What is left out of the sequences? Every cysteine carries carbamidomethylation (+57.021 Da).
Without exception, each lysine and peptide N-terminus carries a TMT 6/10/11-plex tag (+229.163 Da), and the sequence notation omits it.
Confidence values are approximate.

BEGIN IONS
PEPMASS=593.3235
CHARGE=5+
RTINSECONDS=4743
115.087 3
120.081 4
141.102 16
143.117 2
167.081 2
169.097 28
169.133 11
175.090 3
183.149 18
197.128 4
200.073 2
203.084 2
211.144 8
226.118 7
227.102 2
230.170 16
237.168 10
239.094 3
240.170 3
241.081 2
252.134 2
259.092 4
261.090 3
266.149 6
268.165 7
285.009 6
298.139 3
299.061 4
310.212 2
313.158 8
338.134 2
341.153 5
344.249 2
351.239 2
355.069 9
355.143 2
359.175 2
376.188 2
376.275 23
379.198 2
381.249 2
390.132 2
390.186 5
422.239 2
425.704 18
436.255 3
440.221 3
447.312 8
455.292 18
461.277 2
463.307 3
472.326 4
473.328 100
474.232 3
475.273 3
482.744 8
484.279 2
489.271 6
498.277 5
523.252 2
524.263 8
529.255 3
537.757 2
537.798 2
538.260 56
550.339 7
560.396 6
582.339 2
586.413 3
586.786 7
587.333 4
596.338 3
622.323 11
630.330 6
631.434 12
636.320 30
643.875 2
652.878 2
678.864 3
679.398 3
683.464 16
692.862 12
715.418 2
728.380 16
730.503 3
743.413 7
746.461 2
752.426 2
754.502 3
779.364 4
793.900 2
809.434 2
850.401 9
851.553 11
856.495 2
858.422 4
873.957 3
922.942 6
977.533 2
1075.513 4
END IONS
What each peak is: 473.328 -> y(2)+, 538.260 -> b(7)++, 636.320 -> b(9)++, 169.097 -> AP internal, 376.275 -> y(1)+, 455.292 -> b(2)-H3PO4+, 183.149 -> PL-CO internal, 425.704 -> b(5)++, 141.102 -> AP-CO internal, 728.380 -> b(11)++, 230.170 -> intact tag, 683.464 -> y(4)+, 692.862 -> b(10)++, 622.323 -> a(3)+, 169.133 -> PV-CO internal, 851.553 -> y(6)+, 237.168 -> y(2)++, 850.401 -> b(5)+, 211.144 -> PL internal, 268.165 -> PAV internal, 226.118 -> PQ internal, 586.786 -> b(8)++, 922.942 -> b(14)++, 489.271 -> b(7)-H3PO4++, 266.149 -> PAP internal, 390.186 -> b(4)++, 197.128 -> PV internal, 259.092 -> EE internal, 858.422 -> b(13)++, 587.333 -> b(9)-H3PO4++, 779.364 -> b(4)+, 1075.513 -> b(7)+, 474.232 -> b(6)++, 261.090 -> ME internal, 586.413 -> y(3)+, 175.090 -> AM-CO internal, 298.139 -> PEA internal, 436.255 -> PAVPA internal, 679.398 -> b(11)-H3PO4++, 873.957 -> b(14)-H3PO4++, 754.502 -> y(5)+, 529.255 -> b(7)-H2O++, 793.900 -> b(12)++, 537.798 -> b(8)-H3PO4++, 523.252 -> PEAPQ internal, 977.533 -> b(7)-H3PO4+, 752.426 -> b(5)-H3PO4+, 381.249 -> PVIA internal, 241.081 -> EE-H2O internal, 422.239 -> PQPV internal, 203.084 -> AM internal, 390.132 -> MEE internal, 227.102 -> PE internal, 643.875 -> b(10)-H3PO4++, 310.212 -> PVI internal, 809.434 -> b(13)-H3PO4++
Sequences that fit:
1. RS(ph)PEAPQPVIAMEEPAVPAPLPK	confident
Calculated mass: 2961.5805 Da; Error: +0.2 ppm; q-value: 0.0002; Source protein: Hematopoietic lineage cell-specific protein (HCLS1, P14317); Position in protein: 274-296; Species: Homo sapiens; Order taken from the database: R1-E4, P15-V17

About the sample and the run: The origin of the sample is Homo sapiens. Sample conditions: material: biliary tract cancer cells; strain: KKU-213; time: 30 min; extract: Fe(III)-IMAC phosphopeptide enrichment. Protein cleavage by trypsin. Mass spectrometer: Q Exactive.